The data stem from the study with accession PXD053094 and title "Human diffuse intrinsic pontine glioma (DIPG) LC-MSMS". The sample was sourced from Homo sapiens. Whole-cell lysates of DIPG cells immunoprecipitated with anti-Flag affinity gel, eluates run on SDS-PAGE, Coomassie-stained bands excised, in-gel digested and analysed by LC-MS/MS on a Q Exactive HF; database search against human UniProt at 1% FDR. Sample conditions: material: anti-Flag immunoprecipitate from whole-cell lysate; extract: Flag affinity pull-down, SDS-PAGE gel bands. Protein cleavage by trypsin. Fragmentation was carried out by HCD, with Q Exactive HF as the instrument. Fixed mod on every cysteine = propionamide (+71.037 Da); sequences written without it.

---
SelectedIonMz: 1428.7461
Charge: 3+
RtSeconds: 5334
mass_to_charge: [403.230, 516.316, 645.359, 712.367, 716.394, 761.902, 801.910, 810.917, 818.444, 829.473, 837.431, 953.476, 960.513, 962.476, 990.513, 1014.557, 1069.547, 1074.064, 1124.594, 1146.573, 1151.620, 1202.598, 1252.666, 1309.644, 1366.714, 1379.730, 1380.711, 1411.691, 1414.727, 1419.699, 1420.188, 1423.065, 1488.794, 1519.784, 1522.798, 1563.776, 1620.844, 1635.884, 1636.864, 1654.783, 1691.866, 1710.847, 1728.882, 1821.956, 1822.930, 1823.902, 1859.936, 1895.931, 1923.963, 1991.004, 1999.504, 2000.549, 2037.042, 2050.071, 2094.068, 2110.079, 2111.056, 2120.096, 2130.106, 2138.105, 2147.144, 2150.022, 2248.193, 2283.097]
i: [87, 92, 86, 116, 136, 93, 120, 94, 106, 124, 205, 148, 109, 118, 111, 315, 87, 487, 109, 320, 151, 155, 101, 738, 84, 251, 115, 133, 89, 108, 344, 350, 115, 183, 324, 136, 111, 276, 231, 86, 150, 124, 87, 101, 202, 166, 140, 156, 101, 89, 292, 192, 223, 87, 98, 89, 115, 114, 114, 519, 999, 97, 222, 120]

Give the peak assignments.
ion	m/z
y3	403.230
y4	516.316
y5	645.359
y6	716.394
y7	829.473
y9	1014.557
y10	1151.620
y11	1252.666
y12	1366.714
y13(2+)	712.367
y14	1522.798
y14(2+)	761.902
y15	1635.884
y15(2+)	818.444
y20	2050.071
y21	2147.144
y21(2+)	1074.064
y22	2248.193
y22(2+)	1124.594
b8	960.513
b10	1146.573
b11	1309.644
b13	1519.784
b14	1620.844
b14(2+)	810.917
b15	1691.866
b16	1822.930
b17	1923.963
b17(2+)	962.476
b18	2037.042
b19	2138.105
b19(2+)	1069.547
y21-NH3	2130.106
b14-H2O(2+)	801.910
b15-H2O(2+)	837.431
b17-H2O(2+)	953.476
b19-H2O	2120.096
a19	2110.079
parent-NH3(3+)	1423.065

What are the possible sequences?
RPVLETTYGEYPLTAMTLTPGGNSVIVGNTHGQLAEIDLR (99%)

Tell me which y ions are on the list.
y3, y4, y5, y6, y7, y9, y10, y11, y12, y13, y14, y15, y20, y21 and y22.

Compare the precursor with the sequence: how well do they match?
m/z (calc) = 1428.7372; error = +6.3 ppm.

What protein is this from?
WD repeat-containing protein 74 (WDR74, Q6RFH5), residues 218 to 257.

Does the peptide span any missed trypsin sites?
Zero.